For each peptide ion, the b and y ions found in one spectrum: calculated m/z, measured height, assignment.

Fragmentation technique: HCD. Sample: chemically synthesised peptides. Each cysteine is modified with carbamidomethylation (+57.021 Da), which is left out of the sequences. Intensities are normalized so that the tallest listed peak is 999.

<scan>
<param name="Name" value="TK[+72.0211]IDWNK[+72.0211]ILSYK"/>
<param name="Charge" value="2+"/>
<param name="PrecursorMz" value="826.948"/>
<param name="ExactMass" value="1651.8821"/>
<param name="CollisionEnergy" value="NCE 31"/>
<mz>147.113 302.171 310.176 397.208 415.255 510.292 515.764 530.282 572.306 623.376 672.364 716.361 823.492 830.404 937.535 1030.520 1123.615 1143.604 1238.642 1351.726 1551.842</mz>
<i>68 999 64 188 170 258 37 65 6 125 16 7 68 14 121 18 99 28 178 291 8</i>
<annotation>"y1" "b2" "y2" "y3" "b3" "y4" "b7 2+" "b4" "b8 2+" "y5" "b10 2+" "b5" "y6" "b6" "y7" "b7" "y8" "b8" "y9" "y10" "y11"</annotation>
</scan>

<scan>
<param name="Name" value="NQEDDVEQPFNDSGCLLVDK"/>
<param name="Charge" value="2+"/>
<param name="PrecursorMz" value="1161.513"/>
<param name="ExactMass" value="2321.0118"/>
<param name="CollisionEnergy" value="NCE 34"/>
<mz>147.113 243.109 262.140 361.208 372.151 474.292 1364.651</mz>
<i>313 999 397 418 317 371 984</i>
<annotation>"y1" "b2" "y2" "y3" "b3" "y4" "y12"</annotation>
</scan>

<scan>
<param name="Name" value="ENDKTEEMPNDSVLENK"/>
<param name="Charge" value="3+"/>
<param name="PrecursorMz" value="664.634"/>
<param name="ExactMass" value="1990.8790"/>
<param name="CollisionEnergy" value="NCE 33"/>
<mz>147.113 244.093 261.156 301.679 359.120 359.156 390.198 423.677 487.215 503.282 508.256 573.777 588.262 602.351 689.383 717.305 804.410 846.348 866.373 874.904 918.453 977.388 1015.505 1146.546</mz>
<i>171 66 561 14 28 18 283 27 80 651 999 26 81 225 391 128 470 556 32 16 633 274 978 23</i>
<annotation>"y1" "b2" "y2" "y5 2+" "b3" "b6 2+" "y3" "b7 2+" "b4" "y4" "y9 2+" "y10 2+" "b5" "y5" "y6" "b6" "y7" "b7" "b15 2+" "y15 2+" "y8" "b8" "y9" "y10"</annotation>
</scan>

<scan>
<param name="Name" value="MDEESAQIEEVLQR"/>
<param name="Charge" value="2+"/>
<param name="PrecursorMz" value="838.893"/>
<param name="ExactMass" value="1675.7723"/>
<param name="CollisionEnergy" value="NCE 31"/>
<mz>175.119 247.075 303.178 376.117 416.262 505.160 515.330 543.301 592.192 644.373 773.415 791.288 886.499 904.372 1014.558 1033.414 1085.595 1172.627 1301.670 1545.739</mz>
<i>622 743 410 469 508 170 307 56 78 304 999 16 716 135 674 69 838 697 308 92</i>
<annotation>"y1" "b2" "y2" "b3" "y3" "b4" "y4" "y9 2+" "b5" "y5" "y6" "b7" "y7" "b8" "y8" "b9" "y9" "y10" "y11" "y13"</annotation>
</scan>

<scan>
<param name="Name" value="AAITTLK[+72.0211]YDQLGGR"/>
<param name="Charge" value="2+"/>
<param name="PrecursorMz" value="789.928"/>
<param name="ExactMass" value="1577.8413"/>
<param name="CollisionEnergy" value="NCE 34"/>
<mz>143.081 175.119 232.140 256.166 289.162 357.213 402.246 458.261 504.759 530.305 561.301 571.345 645.331 808.395 1008.511 1121.595 1222.643 1323.690 1436.774</mz>
<i>70 189 79 189 229 91 97 67 24 335 24 18 309 879 999 481 565 482 22</i>
<annotation>"b2" "y1" "y2" "b3" "y3" "b4" "y4" "b5" "y8 2+" "y5" "y9 2+" "b6" "y6" "y7" "y8" "y9" "y10" "y11" "y12"</annotation>
</scan>

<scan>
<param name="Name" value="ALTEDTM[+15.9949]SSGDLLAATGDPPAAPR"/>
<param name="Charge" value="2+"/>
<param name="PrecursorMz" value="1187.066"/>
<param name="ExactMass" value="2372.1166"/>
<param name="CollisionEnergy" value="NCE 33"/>
<mz>175.119 185.128 272.172 343.209 511.299 608.352 631.293 780.400 881.448 952.485 1023.522 1124.441 1136.606 1249.690 1421.738 1508.770 1595.802</mz>
<i>30 21 75 47 27 999 23 17 47 66 94 21 34 31 29 39 32</i>
<annotation>"y1" "b2" "y2" "y3" "y5" "y6" "b6" "y8" "y9" "y10" "y11" "b11" "y12" "y13" "y15" "y16" "y17"</annotation>
</scan>

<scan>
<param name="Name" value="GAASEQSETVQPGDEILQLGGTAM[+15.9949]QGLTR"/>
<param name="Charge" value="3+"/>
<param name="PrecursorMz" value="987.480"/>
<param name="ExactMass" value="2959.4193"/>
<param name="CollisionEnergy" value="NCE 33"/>
<mz>129.066 175.119 200.103 276.167 287.135 389.251 416.178 446.272 544.236 560.793 574.331 631.268 721.366 760.311 792.403 861.358 893.451 950.472 960.427 1007.494 1088.485 1120.578 1248.636 1361.721 1486.629</mz>
<i>41 197 32 118 45 41 101 140 43 29 132 35 127 79 143 30 88 280 115 999 239 383 188 123 96</i>
<annotation>"b2" "y1" "b3" "y2" "b4" "y3" "b5" "y4" "b6" "y11 2+" "y5" "b7" "y6" "b8" "y7" "b9" "y8" "y9" "b10" "y10" "b11" "y11" "y12" "y13" "b15"</annotation>
</scan>